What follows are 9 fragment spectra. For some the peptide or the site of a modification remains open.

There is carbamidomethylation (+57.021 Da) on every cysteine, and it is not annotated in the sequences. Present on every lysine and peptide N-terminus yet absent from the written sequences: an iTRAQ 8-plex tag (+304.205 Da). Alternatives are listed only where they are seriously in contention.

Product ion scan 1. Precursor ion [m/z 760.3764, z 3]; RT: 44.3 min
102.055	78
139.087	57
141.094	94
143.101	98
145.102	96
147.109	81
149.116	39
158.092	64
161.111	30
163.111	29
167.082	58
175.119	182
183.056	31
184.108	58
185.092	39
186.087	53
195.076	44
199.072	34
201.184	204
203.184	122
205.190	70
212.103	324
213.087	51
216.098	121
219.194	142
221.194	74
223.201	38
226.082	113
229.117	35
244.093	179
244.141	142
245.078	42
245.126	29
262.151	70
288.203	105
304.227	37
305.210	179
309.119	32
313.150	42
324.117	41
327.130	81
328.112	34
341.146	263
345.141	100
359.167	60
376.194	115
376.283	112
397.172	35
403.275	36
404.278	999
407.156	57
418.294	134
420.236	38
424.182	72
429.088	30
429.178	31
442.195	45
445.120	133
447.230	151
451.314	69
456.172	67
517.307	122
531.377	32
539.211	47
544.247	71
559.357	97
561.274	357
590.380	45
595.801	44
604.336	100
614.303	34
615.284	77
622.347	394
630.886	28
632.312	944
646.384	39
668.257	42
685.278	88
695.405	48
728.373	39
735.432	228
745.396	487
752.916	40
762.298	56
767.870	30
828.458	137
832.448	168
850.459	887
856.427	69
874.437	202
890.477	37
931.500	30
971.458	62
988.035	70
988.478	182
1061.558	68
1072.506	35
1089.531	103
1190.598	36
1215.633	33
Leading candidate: VW[Dioxidation]LDPNETNEIANANSR - high
Explained peaks: imm(E) = 102.06 | y1-NH3 = 158.09 | y1 = 175.12 | int. PN-CO = 184.11 | int. DP-CO = 185.09 | int. AN = 186.09 | int. PN = 212.10 | int. DP = 213.09 | int. TN = 216.10 | int. NE-H2O = 226.08 | int. LD = 229.12 | int. NE = 244.09 | y2-H2O = 244.14 | y2-NH3 = 245.13 | y2 = 262.15 | intact tag = 305.21 | int. DPN = 327.13 | int. PNE = 341.15 | int. NET = 345.14 | y3-NH3 = 359.17 | y3 = 376.19 | a1 = 376.28 | b1 = 404.28 | int. PNET = 442.20 | y4 = 447.23 | int. DPNE = 456.17 | y5-NH3 = 544.25 | y5 = 561.27 | b2-H2O = 604.34 | y6-H2O = 614.30 | y6-NH3 = 615.28 | b2 = 622.35 | y6 = 632.31 | int. PNETNE = 685.28 | y7-NH3 = 728.37 | b3 = 735.43 | y7 = 745.40 | b4-H2O = 832.45 | b4 = 850.46 | y8-H2O = 856.43 | y8 = 874.44 | y9-NH3 = 971.46 | y9 = 988.48 | b6 = 1061.56 | y10-NH3 = 1072.51 | y10 = 1089.53 | b7 = 1190.60

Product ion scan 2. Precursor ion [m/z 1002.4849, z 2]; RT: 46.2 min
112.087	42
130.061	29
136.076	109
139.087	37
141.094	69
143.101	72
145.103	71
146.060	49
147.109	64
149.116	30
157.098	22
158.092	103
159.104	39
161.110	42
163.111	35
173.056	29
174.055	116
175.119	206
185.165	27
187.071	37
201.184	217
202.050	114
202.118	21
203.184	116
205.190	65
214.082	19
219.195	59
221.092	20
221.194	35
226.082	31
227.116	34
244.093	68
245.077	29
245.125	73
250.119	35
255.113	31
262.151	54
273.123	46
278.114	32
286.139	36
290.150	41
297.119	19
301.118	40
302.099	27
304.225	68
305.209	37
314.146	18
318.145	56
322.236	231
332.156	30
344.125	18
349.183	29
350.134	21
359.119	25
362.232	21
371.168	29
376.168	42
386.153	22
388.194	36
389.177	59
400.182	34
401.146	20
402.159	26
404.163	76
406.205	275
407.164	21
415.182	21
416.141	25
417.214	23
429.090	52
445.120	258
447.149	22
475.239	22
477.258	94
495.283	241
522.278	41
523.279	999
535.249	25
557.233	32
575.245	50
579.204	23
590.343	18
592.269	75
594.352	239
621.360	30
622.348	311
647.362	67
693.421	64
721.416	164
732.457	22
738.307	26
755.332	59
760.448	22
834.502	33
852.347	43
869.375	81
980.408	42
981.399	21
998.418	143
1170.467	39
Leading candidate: W[Dioxidation]VVIGDENYGEGSSR - high
Explained peaks: imm(R-NH3) = 112.09 | imm(Y) = 136.08 | y1-NH3 = 158.09 | int. GD = 173.06 | y1 = 175.12 | int. GE = 187.07 | int. YG = 221.09 | int. EN-H2O = 226.08 | int. EN = 244.09 | int. DE = 245.08 | y2-NH3 = 245.13 | int. NY-CO = 250.12 | y2 = 262.15 | int. NY = 278.11 | int. IGD = 286.14 | int. GDE = 302.10 | intact tag = 305.21 | y3-NH3 = 332.16 | y3 = 349.18 | int. YGE = 350.13 | int. DEN = 359.12 | y4-H2O = 388.19 | y4-NH3 = 389.18 | y4 = 406.21 | int. IGDE = 415.18 | int. GDEN = 416.14 | a1 = 495.28 | b1 = 523.28 | y5 = 535.25 | y6-NH3 = 575.25 | y6 = 592.27 | a2 = 594.35 | b2 = 622.35 | a3 = 693.42 | b3 = 721.42 | y7-NH3 = 738.31 | y7 = 755.33 | b4 = 834.50 | y8-NH3 = 852.35 | y8 = 869.38 | y9-H2O = 980.41 | y9-NH3 = 981.40 | y9 = 998.42 | y11 = 1170.47

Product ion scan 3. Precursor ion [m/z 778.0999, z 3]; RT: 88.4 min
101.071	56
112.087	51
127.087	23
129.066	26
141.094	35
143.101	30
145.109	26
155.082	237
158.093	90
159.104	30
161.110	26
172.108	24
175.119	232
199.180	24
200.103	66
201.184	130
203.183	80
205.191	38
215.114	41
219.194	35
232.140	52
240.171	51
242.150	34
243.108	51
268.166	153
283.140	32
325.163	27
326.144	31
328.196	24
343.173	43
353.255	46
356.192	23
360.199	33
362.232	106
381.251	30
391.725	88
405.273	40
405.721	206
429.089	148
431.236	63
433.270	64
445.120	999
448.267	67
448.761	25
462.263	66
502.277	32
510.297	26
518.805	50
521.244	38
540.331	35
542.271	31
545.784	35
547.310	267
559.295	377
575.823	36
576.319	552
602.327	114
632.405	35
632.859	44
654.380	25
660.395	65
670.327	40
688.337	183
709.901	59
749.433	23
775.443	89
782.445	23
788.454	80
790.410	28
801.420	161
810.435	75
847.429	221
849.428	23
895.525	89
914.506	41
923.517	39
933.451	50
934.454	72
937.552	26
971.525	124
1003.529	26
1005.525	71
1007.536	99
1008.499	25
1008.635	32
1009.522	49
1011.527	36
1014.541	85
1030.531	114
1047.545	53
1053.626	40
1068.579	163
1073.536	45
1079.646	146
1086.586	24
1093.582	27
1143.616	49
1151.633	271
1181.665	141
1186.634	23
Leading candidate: GANIQLLDLPGIIEGAAQGR and a sodium ion in place of a proton (+21.982 Da), position not fixed by the fragments - high
Explained peaks: imm(Q) = 101.07 | imm(R-NH3) = 112.09 | y1-NH3 = 158.09 | y1 = 175.12 | int. GAA = 200.10 | y2-NH3 = 215.11 | y2 = 232.14 | int. LPG = 268.17 | y3-NH3 = 343.17 | int. NIQ = 356.19 | y3 = 360.20 | b1 = 362.23 | int. LPGI = 381.25 | a2 = 405.27 | y4 = 431.24 | b2 = 433.27 | y5 = 502.28 | int. PGIIE = 510.30 | y6-NH3 = 542.27 | b3 = 547.31 | y6 = 559.30 | a4 = 632.41 | b4 = 660.40 | y7-H2O = 670.33 | y7 = 688.34 | b5 = 788.45 | y8 = 801.42 | y9 = 914.51 | y10 = 971.53 | y11 = 1068.58 | b8 = 1151.63 | y12 = 1181.67

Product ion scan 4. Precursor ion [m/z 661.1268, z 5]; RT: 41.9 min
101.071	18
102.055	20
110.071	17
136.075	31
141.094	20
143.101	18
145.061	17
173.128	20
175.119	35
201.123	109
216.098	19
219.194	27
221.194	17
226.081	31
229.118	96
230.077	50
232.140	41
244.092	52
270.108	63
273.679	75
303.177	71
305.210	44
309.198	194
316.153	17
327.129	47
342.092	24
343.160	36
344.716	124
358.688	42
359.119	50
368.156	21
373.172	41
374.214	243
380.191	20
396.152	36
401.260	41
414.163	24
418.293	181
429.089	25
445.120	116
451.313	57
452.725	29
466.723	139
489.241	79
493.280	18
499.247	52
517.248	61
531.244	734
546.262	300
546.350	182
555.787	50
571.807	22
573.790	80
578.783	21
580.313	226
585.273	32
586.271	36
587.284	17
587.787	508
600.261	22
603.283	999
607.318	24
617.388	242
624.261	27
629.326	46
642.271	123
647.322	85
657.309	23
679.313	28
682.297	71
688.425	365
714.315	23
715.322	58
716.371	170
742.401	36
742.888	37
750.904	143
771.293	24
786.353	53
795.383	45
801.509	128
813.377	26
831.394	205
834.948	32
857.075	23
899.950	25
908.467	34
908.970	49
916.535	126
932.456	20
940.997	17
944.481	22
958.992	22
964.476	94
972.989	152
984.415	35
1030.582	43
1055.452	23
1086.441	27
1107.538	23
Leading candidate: LQAALDNEAGGRPAM[Oxidation]EPGN[Deamidated]GSLDLGGDAAGR - high
Explained peaks: imm(Q) = 101.07 | imm(E) = 102.06 | int. GS = 145.06 | int. SL-CO = 173.13 | y1 = 175.12 | int. SL = 201.12 | int. NE-CO = 216.10 | int. NE-H2O = 226.08 | int. LD = 229.12 | int. DN = 230.08 | y2 = 232.14 | int. NE = 244.09 | int. PGN[Deamidated] = 270.11 | y3 = 303.18 | intact tag = 305.21 | int. SLD = 316.15 | int. PGN[Deamidated]G = 327.13 | int. LDN = 343.16 | y8++ = 358.69 | int. DNE = 359.12 | int. N[Deamidated]GSL = 373.17 | y4 = 374.21 | int. PGN[Deamidated]GS = 414.16 | b1 = 418.29 | y5 = 489.24 | y6 = 546.26 | b2 = 546.35 | y7-H2O = 585.27 | y7 = 603.28 | b3 = 617.39 | y15++ = 679.31 | b4 = 688.43 | y8 = 716.37 | b12++ = 750.90 | b5 = 801.51 | y9-H2O = 813.38 | y9 = 831.39 | b14++ = 834.95 | b15-NH3++ = 899.95 | b15++ = 908.47 | b15++ isotope = 908.97 | b6 = 916.54 | y10 = 944.48 | b16-NH3++ = 964.48 | b16++ = 972.99 | b7 = 1030.58 | b19++ = 1107.54

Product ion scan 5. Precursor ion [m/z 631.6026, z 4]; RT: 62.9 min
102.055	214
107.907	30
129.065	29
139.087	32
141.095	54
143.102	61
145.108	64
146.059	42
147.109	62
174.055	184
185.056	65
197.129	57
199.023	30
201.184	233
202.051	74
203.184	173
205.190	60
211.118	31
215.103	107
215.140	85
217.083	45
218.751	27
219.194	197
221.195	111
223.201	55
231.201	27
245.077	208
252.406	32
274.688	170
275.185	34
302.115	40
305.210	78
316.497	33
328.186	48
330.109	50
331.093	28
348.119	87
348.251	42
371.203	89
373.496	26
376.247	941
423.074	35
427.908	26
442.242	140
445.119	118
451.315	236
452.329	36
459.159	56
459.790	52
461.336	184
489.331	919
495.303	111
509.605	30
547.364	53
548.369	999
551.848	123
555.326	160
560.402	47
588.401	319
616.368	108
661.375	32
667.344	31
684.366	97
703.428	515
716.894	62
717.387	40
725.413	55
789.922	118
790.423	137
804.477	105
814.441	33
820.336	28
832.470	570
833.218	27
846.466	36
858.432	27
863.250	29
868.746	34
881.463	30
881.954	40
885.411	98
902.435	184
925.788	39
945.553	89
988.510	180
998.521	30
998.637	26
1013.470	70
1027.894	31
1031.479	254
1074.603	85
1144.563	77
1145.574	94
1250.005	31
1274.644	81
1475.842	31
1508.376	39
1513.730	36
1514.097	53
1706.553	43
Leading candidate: ALVDELEW[Dioxidation]EIARVDPK - high
Explained peaks: imm(E) = 102.06 | int. VD = 215.10 | int. DE-CO = 217.08 | int. DE = 245.08 | y2++ = 274.69 | y2++ isotope = 275.19 | intact tag = 305.21 | int. LVD = 328.19 | int. EW[Dioxidation]-H2O = 330.11 | int. EW[Dioxidation] = 348.12 | a1 = 348.25 | int. RVD = 371.20 | b1 = 376.25 | int. ARVD = 442.24 | y1 = 451.32 | y5++ = 459.79 | a2 = 461.34 | b2 = 489.33 | y6++ = 495.30 | y2 = 548.37 | y7++ = 551.85 | a3 = 560.40 | b3 = 588.40 | y8++ = 616.37 | b4 = 703.43 | y9-NH3++ = 716.89 | y9-NH3++ isotope = 717.39 | y10++ = 789.92 | y10++ isotope = 790.42 | a5 = 804.48 | b5 = 832.47 | y11++ = 846.47 | b12++ = 881.46 | b12++ isotope = 881.95 | b6 = 945.55 | b14++ = 988.51 | b7 = 1074.60 | b8-H2O = 1274.64

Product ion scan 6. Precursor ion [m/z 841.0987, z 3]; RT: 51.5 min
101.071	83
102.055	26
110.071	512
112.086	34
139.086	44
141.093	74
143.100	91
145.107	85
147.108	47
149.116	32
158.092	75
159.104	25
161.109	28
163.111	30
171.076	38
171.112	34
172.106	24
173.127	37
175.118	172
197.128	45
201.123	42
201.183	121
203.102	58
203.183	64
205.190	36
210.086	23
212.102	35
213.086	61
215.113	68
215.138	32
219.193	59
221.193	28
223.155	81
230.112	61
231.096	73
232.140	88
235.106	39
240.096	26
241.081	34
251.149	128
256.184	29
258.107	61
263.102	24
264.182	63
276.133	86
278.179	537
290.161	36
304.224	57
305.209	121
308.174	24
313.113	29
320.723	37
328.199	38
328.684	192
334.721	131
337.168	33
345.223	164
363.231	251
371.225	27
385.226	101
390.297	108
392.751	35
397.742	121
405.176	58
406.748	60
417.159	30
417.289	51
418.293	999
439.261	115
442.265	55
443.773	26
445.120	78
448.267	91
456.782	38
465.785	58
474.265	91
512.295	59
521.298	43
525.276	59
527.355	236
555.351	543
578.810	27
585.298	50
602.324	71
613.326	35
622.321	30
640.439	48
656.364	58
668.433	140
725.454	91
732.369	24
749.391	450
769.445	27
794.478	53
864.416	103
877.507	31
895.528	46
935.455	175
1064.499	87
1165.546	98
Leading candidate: LHLGSTQN[Deamidated]SLTEADFQELGR - high
Explained peaks: imm(Q) = 101.07 | imm(E) = 102.06 | imm(H) = 110.07 | imm(R-NH3) = 112.09 | y1-NH3 = 158.09 | int. LG = 171.11 | int. SL-CO = 173.13 | y1 = 175.12 | int. LT-H2O = 197.13 | int. SL = 201.12 | int. TE-CO = 203.10 | int. TQ-H2O = 212.10 | int. TE-H2O = 213.09 | y2-NH3 = 215.11 | int. LT = 215.14 | int. HL-CO = 223.16 | int. TQ = 230.11 | int. TE = 231.10 | y2 = 232.14 | int. DF-CO = 235.11 | int. QE-H2O = 240.10 | int. HL = 251.15 | int. QE = 258.11 | int. DF = 263.10 | int. FQ = 276.13 | b2++ = 278.18 | intact tag = 305.21 | int. HLG = 308.17 | y3-NH3 = 328.20 | b3++ = 334.72 | y3 = 345.22 | b4++ = 363.23 | a1 = 390.30 | b5-H2O++ = 397.74 | int. FQE = 405.18 | b5++ = 406.75 | int. TEAD = 417.16 | b1 = 418.29 | b6-H2O++ = 448.27 | y4 = 474.27 | b7-H2O++ = 512.30 | b7++ = 521.30 | a2 = 527.36 | b2 = 555.35 | b8++ = 578.81 | y5-NH3 = 585.30 | y5 = 602.32 | b9-H2O++ = 613.33 | b9++ = 622.32 | a3 = 640.44 | b3 = 668.43 | b4 = 725.45 | y6-NH3 = 732.37 | y6 = 749.39 | b5-H2O = 794.48 | y7 = 864.42 | b6-H2O = 895.53 | y8 = 935.46 | y9 = 1064.50 | y10 = 1165.55

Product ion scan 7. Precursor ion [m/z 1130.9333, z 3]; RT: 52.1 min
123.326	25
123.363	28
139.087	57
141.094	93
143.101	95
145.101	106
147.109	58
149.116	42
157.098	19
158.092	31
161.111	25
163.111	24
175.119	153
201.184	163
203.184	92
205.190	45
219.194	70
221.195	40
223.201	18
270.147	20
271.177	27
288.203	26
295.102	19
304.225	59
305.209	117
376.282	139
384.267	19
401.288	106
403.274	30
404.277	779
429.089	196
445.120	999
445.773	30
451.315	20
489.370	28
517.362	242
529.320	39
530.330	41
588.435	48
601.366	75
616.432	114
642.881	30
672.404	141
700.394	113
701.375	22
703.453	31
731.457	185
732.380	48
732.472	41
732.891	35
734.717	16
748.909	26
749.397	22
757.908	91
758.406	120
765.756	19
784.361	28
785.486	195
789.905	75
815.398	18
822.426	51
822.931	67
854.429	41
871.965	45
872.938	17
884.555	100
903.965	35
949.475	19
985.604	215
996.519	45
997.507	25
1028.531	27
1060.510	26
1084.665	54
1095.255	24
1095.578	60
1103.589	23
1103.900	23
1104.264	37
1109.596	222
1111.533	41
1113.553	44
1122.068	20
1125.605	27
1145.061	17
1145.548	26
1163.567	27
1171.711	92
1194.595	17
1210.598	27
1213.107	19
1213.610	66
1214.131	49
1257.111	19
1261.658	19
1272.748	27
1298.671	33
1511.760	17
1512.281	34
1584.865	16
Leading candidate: VLVDM[Oxidation]SRVQDDEVGDGT[Dehydrated]TSVTVLAAELLR - low; else VLVDM[Oxidation]SRVQDDEVGD[Dehydrated]GTTSVTVLAAELLR - very low; else VLVDM[Oxidation]SRVQDDEVGDGTT[Dehydrated]SVTVLAAELLR - very low
These differ only in where the modification sits.
Explained peaks (best match): int. VG = 157.10 | y1-NH3 = 158.09 | y1 = 175.12 | y2-NH3 = 271.18 | y2 = 288.20 | intact tag = 305.21 | a1 = 376.28 | y3-NH3 = 384.27 | y3 = 401.29 | b1 = 404.28 | a2 = 489.37 | b2 = 517.36 | y4 = 530.33 | a3 = 588.44 | y5 = 601.37 | b3 = 616.43 | y6 = 672.40 | b4 = 731.46 | b4 isotope = 732.47 | y7 = 785.49 | b11++ = 789.91 | b12++ = 854.43 | y8 = 884.56 | b13++ = 903.97 | y9 = 985.60 | y10 = 1084.67 | prec-CH4SO+++ = 1109.60 | b19-H2O++ = 1145.06 | b19-NH3++ = 1145.55 | y11 = 1171.71 | b20-H2O++ = 1194.60 | y23++ = 1213.61 | y23++ isotope = 1214.13 | y12 = 1272.75 | y16 = 1584.87

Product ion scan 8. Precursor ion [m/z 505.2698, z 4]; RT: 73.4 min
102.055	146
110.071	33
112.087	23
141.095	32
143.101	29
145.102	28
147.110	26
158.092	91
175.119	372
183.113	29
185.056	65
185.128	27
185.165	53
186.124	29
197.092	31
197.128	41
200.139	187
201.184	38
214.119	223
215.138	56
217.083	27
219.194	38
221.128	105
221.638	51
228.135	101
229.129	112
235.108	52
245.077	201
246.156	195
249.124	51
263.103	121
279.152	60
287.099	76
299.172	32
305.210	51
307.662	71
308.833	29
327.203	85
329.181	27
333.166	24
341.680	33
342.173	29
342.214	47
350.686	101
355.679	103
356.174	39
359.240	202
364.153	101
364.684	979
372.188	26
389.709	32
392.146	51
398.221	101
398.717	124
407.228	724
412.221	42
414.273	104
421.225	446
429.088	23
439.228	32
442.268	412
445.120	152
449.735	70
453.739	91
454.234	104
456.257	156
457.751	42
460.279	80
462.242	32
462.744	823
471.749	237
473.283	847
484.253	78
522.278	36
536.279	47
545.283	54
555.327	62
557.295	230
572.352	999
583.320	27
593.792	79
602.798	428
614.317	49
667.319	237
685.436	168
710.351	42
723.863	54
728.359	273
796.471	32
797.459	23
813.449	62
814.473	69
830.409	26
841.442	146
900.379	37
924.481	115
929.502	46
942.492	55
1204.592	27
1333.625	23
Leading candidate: HN[Deamidated]GNITFDEIVNIAR - very high
Explained peaks: imm(E) = 102.06 | imm(H) = 110.07 | imm(R-NH3) = 112.09 | y1-NH3 = 158.09 | y1 = 175.12 | int. IA = 185.13 | int. VN-CO = 186.12 | int. IT-H2O = 197.13 | int. NI-CO = 200.14 | int. VN = 214.12 | int. IT = 215.14 | int. DE-CO = 217.08 | int. TF-CO = 221.13 | b1++ = 221.64 | int. NI = 228.14 | y2-NH3 = 229.13 | int. FD-CO = 235.11 | int. DE = 245.08 | y2 = 246.16 | int. TF = 249.12 | int. FD = 263.10 | b2++ = 279.15 | int. N[Deamidated]GN = 287.10 | int. NIA = 299.17 | intact tag = 305.21 | b3++ = 307.66 | int. IVN = 327.20 | int. NIT = 329.18 | y3-NH3 = 342.21 | b4-H2O++ = 355.68 | b4-NH3++ = 356.17 | y3 = 359.24 | int. TFD = 364.15 | b4++ = 364.68 | int. FDE = 392.15 | b5-H2O++ = 412.22 | a1 = 414.27 | b5++ = 421.23 | b1 = 442.27 | y4-NH3 = 456.26 | b6-H2O++ = 462.74 | b6++ = 471.75 | y4 = 473.28 | b7-H2O++ = 536.28 | b7++ = 545.28 | y5-NH3 = 555.33 | b2 = 557.30 | y5 = 572.35 | b8-H2O++ = 593.79 | b8++ = 602.80 | b3 = 614.32 | b9++ = 667.32 | y6 = 685.44 | b4-H2O = 710.35 | b10++ = 723.86 | b4 = 728.36 | y7-H2O = 796.47 | y7-NH3 = 797.46 | a5 = 813.45 | y7 = 814.47 | b12++ = 830.41 | b5 = 841.44 | b6-H2O = 924.48 | y8 = 929.50 | b6 = 942.49 | b8 = 1204.59 | b9 = 1333.63

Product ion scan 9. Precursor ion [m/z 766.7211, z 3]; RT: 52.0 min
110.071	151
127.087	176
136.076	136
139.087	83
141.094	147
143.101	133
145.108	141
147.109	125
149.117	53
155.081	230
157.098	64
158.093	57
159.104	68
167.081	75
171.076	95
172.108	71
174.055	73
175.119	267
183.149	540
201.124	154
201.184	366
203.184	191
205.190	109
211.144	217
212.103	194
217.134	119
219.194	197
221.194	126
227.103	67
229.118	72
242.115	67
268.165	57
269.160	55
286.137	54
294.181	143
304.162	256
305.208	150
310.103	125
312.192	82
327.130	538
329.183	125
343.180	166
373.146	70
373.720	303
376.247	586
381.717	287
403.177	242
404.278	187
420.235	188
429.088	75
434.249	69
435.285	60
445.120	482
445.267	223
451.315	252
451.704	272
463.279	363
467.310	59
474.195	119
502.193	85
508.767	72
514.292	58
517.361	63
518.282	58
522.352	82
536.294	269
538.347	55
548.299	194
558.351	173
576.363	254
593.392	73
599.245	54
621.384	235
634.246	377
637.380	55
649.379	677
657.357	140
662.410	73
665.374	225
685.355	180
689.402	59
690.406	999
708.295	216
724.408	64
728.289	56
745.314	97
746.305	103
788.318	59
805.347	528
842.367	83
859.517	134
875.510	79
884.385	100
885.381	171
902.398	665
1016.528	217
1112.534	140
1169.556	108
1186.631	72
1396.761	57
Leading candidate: ASLNPNDLGPLPPGW[Dioxidation]EER - high
Explained peaks: y1-NH3 = 158.09 | y1 = 175.12 | int. LGP = 268.17 | int. DLG = 286.14 | y2 = 304.16 | intact tag = 305.21 | int. PND = 327.13 | int. PGW[Dioxidation] = 373.15 | b1 = 376.25 | y6++ = 403.18 | a2 = 435.29 | b2-H2O = 445.27 | y7++ = 451.70 | b2 = 463.28 | int. PGW[Dioxidation]E = 502.19 | b3-H2O = 558.35 | b3 = 576.36 | int. PPGW[Dioxidation]E = 599.25 | y4-NH3 = 634.25 | a4 = 662.41 | b4 = 690.41 | y5 = 708.30 | int. PPGW[Dioxidation]EE = 728.29 | y6-NH3 = 788.32 | y6 = 805.35 | y7-H2O = 884.39 | y7-NH3 = 885.38 | y7 = 902.40 | b7 = 1016.53 | y9 = 1112.53 | y10 = 1169.56 | b9 = 1186.63 | b11 = 1396.76

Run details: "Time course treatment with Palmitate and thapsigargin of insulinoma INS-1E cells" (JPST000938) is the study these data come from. The sample was prepared from Rattus rattus. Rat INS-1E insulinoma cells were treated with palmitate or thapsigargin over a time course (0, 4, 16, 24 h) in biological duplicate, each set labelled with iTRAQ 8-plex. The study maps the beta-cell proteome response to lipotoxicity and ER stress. Proteins were proteolysed with trypsin. Note that the data were acquired on LTQ Orbitrap Velos with HCD fragmentation.